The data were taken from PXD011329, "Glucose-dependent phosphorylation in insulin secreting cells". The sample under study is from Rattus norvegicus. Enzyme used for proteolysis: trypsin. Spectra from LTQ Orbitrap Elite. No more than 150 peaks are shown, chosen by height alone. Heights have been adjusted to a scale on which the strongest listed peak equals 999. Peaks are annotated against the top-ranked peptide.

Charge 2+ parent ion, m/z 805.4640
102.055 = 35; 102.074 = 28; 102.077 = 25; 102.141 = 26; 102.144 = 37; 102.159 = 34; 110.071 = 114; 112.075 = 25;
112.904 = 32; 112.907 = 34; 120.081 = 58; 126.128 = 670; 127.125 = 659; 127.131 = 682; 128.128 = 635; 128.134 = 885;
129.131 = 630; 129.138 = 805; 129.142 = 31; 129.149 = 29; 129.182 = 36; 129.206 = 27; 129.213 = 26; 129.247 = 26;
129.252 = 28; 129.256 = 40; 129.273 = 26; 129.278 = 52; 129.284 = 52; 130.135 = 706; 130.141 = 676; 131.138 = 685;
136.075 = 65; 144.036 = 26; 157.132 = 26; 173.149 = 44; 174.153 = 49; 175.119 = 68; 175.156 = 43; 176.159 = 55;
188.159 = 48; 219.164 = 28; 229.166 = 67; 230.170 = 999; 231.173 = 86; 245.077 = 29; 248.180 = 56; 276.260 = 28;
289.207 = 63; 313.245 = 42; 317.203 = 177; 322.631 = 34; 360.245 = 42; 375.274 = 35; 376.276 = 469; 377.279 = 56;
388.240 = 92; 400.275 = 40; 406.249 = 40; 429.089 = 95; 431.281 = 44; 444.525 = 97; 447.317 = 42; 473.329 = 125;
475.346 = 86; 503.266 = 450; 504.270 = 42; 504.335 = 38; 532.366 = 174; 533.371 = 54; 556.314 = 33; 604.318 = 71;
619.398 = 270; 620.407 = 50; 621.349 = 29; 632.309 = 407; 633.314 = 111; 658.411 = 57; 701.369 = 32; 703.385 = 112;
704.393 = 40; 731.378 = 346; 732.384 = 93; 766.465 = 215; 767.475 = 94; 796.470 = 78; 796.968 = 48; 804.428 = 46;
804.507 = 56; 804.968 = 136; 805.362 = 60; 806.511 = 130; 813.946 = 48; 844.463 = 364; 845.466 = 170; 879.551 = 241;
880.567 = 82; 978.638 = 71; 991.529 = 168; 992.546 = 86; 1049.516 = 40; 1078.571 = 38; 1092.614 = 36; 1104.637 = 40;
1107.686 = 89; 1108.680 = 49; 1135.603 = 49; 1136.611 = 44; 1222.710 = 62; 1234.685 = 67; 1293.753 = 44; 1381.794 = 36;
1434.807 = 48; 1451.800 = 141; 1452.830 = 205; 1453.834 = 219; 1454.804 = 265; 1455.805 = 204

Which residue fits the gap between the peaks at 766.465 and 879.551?
A difference of 113.086 is observed; it matches leucine or isoleucine (L/I), residue mass 113.084.

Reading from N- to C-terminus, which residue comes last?
Lysine [K].

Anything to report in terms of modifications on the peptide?
Reportable modification: yes; a TMT 6/10/11-plex tag on the N-terminus and a TMT 6/10/11-plex tag on K11.

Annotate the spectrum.
mz,ion
376.276,y1 +K(+229.16)
475.346,y2 +V
532.366,y3 +G
619.398,y4 +S
766.465,y5 +F
879.551,y6 +L
317.203,b1 +(+229.16)-S
388.240,b2 +A
503.266,b3 +D
632.309,b4 +E
731.378,b5 +V
844.463,b6 +L
991.529,b7 +F
1078.571,b8 +S
289.207,a1
360.245,a2
604.318,a4
703.385,a5
245.077,DE internal
102.055,imm E
120.081,imm F
230.170,cleaved tag
126.128,reporter ion
127.125,reporter ion
127.131,reporter ion
128.128,reporter ion
128.134,reporter ion
129.131,reporter ion
129.138,reporter ion
129.142,reporter ion
130.135,reporter ion
130.141,reporter ion
131.138,reporter ion
231.173,cleaved tag isotope
377.279,y1 isotope
504.270,b3 isotope
533.371,y3 isotope
620.407,y4 isotope
633.314,b4 isotope
704.393,a5 isotope
732.384,b5 isotope
767.475,y5 isotope
845.466,b6 isotope

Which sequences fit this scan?
(+229.16)-SADEVLFSGVK(+229.16)
Estimated probability: 0.99
Other candidates: none

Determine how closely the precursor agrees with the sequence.
The deviation from the calculated m/z of 805.4637 is +0.4 ppm.

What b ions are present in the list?
b1, b2, b3, b4, b5, b6, b7 and b8.

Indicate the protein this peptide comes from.
Sorting nexin-5 (Snx5, B1H267), residues 193 to 203 (not unique: other genes encoding it, 1).